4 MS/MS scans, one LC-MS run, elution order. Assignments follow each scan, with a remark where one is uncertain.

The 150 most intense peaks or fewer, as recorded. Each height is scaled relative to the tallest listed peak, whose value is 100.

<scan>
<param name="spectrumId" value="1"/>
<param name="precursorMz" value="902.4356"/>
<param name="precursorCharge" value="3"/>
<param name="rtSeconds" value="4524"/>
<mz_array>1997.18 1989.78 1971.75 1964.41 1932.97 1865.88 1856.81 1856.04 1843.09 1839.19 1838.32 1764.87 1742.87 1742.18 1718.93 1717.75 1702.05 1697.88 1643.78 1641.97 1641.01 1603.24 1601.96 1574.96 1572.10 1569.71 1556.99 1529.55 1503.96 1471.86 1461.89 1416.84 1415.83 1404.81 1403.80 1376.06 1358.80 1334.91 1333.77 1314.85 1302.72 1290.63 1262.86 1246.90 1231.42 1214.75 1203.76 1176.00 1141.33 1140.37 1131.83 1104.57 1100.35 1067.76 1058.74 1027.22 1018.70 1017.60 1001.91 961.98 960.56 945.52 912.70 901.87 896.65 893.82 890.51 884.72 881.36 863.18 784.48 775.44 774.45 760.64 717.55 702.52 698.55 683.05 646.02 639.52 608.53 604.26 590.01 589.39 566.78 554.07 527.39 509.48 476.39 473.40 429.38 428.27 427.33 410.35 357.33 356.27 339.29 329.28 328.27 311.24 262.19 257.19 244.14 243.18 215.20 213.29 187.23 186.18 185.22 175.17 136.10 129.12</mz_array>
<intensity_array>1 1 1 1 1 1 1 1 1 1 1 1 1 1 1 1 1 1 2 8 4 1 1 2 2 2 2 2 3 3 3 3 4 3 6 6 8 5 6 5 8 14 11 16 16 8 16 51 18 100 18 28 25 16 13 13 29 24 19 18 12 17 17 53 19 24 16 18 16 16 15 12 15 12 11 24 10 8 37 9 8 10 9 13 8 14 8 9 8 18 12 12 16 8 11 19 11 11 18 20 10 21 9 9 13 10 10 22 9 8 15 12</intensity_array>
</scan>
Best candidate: NM(ox)ITGAAQMDGAILVVSGADGPM(ox)PQTK [0.40]
Precursor neutral mass: 2704.285 Da
Peaks accounted for:
y1-H2O	129.12
b2	262.19
y4	473.40
b4	476.39
y10++	509.48
b11++	554.07
b6	604.26
b13++	646.02
b14++	702.52
y6	717.55
y7	774.45
prec-H2O+++	896.65
y9	960.56
y10	1017.60
y11	1104.57
y12	1203.76
b13	1290.63
y13	1302.72
b14	1403.80
b14 isotope	1404.81
y14	1415.83
y14 isotope	1416.84
b16	1601.96

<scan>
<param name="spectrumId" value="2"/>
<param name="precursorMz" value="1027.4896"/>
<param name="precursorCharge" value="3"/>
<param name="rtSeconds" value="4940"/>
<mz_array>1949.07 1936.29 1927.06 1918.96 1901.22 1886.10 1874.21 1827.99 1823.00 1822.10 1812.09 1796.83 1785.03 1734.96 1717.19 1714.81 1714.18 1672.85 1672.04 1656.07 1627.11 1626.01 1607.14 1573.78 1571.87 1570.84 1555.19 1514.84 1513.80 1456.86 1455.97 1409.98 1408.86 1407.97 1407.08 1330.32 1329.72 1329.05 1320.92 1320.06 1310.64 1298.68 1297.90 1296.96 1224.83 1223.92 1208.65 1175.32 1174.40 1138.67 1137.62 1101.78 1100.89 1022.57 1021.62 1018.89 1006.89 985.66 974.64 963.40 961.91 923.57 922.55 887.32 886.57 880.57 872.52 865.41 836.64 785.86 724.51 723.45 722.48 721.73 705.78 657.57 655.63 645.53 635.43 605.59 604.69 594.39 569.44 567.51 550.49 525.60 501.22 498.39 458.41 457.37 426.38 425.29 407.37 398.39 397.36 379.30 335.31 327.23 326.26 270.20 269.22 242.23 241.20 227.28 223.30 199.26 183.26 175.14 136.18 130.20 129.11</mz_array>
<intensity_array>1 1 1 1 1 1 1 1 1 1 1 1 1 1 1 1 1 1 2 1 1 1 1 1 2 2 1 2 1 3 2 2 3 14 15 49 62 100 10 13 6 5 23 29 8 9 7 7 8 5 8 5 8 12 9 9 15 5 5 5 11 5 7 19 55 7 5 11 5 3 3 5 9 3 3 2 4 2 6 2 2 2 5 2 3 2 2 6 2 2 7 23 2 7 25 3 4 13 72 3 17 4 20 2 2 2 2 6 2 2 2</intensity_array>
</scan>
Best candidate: (+26)-ELGVPIVM(ox)HDYLTGGFTANTSLSHYC(cam)R [0.70] / (+26)-ELGVPIVMH(ox)DYLTGGFTANTSLSHYC(cam)R [0.15]
Species: Arabidopsis thaliana | Precursor neutral mass: 3079.447 Da
Peaks accounted for for the leading candidate:
y1	175.14
a2	241.20
b2	269.22
b3	326.26
y2	335.31
a4	397.36
b4-H2O	407.37
b4	425.29
b4 isotope	426.38
y3	498.39
b10++	567.51
y9++	569.44
y11++	655.63
y5	722.48
y5 isotope	723.45
y14++	785.86
y15++	836.64
b16++	886.57
y7	922.55
y7 isotope	923.57
y17++	974.64
b9	1018.89
prec-H2O+++	1021.62
y19++	1100.89
y9	1137.62
y9 isotope	1138.67
y20++	1174.40
y10	1208.65
b23++ or y21++	1223.92
b11	1296.96
b11 isotope	1297.90
y23-H2O++ or y23-NH3++	1320.06
y23++	1329.05
y25++	1407.08
y12	1456.86
y13	1513.80
y14	1570.84
y14 isotope	1571.87

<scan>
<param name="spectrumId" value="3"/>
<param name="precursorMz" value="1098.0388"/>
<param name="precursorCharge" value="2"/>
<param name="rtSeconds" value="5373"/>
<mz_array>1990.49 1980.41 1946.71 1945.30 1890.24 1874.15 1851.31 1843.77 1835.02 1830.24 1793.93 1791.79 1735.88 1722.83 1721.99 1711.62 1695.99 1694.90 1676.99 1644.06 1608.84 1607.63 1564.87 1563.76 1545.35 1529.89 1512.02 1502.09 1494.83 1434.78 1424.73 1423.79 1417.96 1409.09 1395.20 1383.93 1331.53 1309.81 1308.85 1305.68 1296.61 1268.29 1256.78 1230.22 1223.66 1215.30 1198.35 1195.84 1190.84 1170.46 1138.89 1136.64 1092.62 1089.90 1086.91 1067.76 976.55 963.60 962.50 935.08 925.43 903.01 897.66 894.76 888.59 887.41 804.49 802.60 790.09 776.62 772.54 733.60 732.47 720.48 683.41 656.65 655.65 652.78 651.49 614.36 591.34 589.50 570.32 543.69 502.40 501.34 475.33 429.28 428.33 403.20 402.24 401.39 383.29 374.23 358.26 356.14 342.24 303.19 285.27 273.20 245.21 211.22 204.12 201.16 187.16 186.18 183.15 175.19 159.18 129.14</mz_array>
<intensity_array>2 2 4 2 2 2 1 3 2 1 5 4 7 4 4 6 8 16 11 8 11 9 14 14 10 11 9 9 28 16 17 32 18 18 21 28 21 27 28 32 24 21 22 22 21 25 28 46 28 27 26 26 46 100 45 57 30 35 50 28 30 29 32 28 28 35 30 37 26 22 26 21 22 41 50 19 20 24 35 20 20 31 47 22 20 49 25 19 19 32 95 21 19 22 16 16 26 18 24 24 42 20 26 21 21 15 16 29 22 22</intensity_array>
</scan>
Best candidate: (+26)-VFEVSLADLQGDEDNAYRK [0.90]
Modifications: an acetaldehyde adduct on the N-terminus | Cleavages seen: 11 of 18 | Species: Arabidopsis thaliana | Precursor neutral mass: 2194.063 Da | Order not fixed by the main ion series: V1-F2, G11-D14, N15-Y17, R18-K19
Peaks accounted for:
y1-H2O	129.14
a2	245.21
b2	273.20
y2-H2O	285.27
y2	303.19
a3	374.23
b3	402.24
b3 isotope	403.20
b4	501.34
b4 isotope	502.40
b5-H2O	570.32
y5	651.49
b6-H2O	683.41
b7	772.54
y14++	804.49
b8	887.41
y16++	897.66
y9	1067.76
y10	1195.84
y11	1308.85
y11 isotope	1309.81
y12	1423.79
y12 isotope	1424.73
y13	1494.83
y15-H2O	1676.99
y15	1694.90
y15 isotope	1695.99
y16	1793.93

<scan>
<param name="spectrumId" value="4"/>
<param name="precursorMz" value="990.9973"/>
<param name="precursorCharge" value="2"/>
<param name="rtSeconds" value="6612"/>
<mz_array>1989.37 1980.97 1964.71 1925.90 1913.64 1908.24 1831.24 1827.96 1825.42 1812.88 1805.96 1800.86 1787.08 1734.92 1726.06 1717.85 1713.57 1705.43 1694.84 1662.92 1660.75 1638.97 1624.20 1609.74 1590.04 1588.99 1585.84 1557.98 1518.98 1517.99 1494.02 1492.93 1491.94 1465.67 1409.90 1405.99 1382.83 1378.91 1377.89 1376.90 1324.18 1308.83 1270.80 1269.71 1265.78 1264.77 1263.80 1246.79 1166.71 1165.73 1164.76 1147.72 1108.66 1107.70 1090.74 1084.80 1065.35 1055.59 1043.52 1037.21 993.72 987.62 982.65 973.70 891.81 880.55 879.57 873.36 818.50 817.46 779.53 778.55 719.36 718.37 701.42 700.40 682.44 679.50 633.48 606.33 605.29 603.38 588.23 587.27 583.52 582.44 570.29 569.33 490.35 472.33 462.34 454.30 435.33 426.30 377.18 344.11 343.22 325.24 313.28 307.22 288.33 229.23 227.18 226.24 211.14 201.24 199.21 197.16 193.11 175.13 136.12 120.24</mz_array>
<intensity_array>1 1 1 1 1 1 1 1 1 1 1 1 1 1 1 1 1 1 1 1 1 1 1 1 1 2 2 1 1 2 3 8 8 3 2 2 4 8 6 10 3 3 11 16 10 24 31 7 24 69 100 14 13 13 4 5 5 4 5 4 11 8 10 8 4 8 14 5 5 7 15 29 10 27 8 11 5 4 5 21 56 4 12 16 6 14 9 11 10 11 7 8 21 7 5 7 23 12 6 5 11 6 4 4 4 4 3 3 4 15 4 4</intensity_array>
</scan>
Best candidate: (ac)-EGNFDLVGNNTPVFFIR [0.85]
Modifications: acetylation on the N-terminus | Cleavages seen: 14 of 16 | Precursor neutral mass: 1979.980 Da | Order not fixed by the main ion series: E1-G2, P12-V13
Peaks accounted for:
imm F	120.24
y1	175.13
a2	201.24
b2-H2O	211.14
b2	229.23
y2	288.33
b3-H2O	325.24
b3	343.22
y3	435.33
a4	462.34
b4-H2O	472.33
b4	490.35
y4	582.44
y4 isotope	583.52
b5-H2O	587.27
b5	605.29
b5 isotope	606.33
b6-H2O	700.40
b6	718.37
b6 isotope	719.36
y6	778.55
y6 isotope	779.53
b7	817.46
b7 isotope	818.50
y7	879.57
y7 isotope	880.55
y8	993.72
y9-NH3	1090.74
y9	1107.70
y10-NH3	1147.72
y10	1164.76
y10 isotope	1165.73
y11-NH3	1246.79
y11	1263.80
y11 isotope	1264.77
y12	1376.90
y12 isotope	1377.89
b13-NH3	1382.83
y13	1491.94
y13 isotope	1492.93

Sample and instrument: The sample originates from Arabidopsis thaliana. Affinity purification-mass spectrometry was used to identify proteins interacting with the Arabidopsis histone H3K4 methyltransferase SDG2 and the COMPASS-like subunit S2Lb. Immunoprecipitates from myc-SDG2 and S2Lb-GFP expressing seedlings were compared with wild-type seedling controls across biological replicates. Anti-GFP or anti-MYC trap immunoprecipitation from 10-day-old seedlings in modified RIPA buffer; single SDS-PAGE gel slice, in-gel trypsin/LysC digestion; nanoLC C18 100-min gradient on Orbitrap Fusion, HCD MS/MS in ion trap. Conditions of this sample: material: seedlings; time: 10 days old. Digestion was done with trypsin. Instrument = Orbitrap Fusion. Fragment tolerance: 0.5 m/z.